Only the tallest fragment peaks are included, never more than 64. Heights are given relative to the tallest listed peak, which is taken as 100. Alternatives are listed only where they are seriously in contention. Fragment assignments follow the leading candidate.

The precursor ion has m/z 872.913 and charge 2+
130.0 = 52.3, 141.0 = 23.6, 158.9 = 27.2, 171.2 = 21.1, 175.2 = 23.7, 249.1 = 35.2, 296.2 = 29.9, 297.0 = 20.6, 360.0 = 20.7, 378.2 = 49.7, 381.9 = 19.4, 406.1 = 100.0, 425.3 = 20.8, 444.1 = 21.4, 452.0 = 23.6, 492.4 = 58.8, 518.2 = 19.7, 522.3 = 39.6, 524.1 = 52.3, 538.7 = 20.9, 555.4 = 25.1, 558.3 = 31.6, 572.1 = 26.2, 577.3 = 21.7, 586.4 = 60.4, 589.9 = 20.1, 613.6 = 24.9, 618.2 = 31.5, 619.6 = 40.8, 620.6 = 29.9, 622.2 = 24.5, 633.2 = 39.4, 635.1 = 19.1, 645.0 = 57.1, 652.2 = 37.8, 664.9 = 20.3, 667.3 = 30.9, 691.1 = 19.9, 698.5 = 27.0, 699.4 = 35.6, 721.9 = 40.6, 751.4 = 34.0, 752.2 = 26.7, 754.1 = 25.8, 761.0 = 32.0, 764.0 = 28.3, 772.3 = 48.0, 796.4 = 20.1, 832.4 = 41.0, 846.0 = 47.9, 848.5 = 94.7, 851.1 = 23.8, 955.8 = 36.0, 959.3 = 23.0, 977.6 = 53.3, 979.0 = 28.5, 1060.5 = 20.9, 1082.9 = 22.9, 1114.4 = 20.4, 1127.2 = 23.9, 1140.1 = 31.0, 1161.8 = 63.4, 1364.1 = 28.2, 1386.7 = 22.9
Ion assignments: Imm-W 158.9, y1 175.2, a2 249.1, y3 406.1, y10^2 613.6, y5 652.2, y6 751.4, y7 848.5, y8 977.6
Match: LYGWTM(ox)EPVFVCQR [99%]
PTMs: oxidation on M6 | Molecular formula: C80H117N19O21S2 | Calculated monoisotopic mass: 1743.8113 Da

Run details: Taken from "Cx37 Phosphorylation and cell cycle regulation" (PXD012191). Source species: Mus musculus. Sample conditions: strain: iRin37-WT (rat insulinoma cell line); material: cells, immunoprecipitated Cx37 gel band; genotype: doxycycline-inducible wild type Cx37; time: 24 h doxycycline induction; extract: Cx37 immunoprecipitation, in-gel trypsin digest. MS used: Orbitrap Fusion Lumos. Fragment m/z values are accurate only to about 0.5.